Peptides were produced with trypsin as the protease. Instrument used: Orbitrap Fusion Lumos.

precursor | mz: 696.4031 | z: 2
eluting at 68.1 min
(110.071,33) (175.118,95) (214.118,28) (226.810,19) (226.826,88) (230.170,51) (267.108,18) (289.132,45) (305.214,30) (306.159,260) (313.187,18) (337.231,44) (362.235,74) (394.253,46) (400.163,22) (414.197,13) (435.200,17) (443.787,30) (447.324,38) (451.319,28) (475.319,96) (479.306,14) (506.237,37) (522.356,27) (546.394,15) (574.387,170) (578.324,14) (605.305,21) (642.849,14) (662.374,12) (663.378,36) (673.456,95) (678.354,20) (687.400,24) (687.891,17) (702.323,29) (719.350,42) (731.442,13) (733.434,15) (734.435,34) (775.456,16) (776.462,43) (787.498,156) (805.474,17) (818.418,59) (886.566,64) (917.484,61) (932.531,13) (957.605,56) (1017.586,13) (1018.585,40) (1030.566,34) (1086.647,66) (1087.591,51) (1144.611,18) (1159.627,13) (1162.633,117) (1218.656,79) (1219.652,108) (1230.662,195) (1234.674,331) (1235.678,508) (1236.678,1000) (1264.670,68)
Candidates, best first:
1. [+304.2071]-GIVVNVAEMR (confident)
Modified residues: a TMTpro tag on the N-terminus; Calculated monoisotopic mass: 1390.7927 Da; Mass error: -0.8 ppm; Bonds covered: 9 of 9
Ion assignments: {"175.12": "y1", "306.16": "y2", "435.20": "y3", "506.24": "y4", "605.31": "y5", "719.35": "y6", "818.42": "y7", "917.48": "y8", "1030.57": "y9", "362.24": "b1", "475.32": "b2", "574.39": "b3", "673.46": "b4", "787.50": "b5", "886.57": "b6", "957.61": "b7", "1086.65": "b8", "289.13": "y2-NH3", "702.32": "y6-NH3", "447.32": "a2", "546.39": "a3", "687.40": "p-H2O++", "687.89": "p-NH3++", "313.19": "internal-VVN", "414.20": "internal-NVAE", "305.21": "cleaved tag"}
Apparently also in the isolation window: [+304.2071]-TAWLLEHEAPDAK[+304.2071], charge 3, m/z 697.06; its peaks: y1 451.32, y2 522.36, b3 663.38, y4 734.44, b4 776.46, y5 805.47, b6 1018.59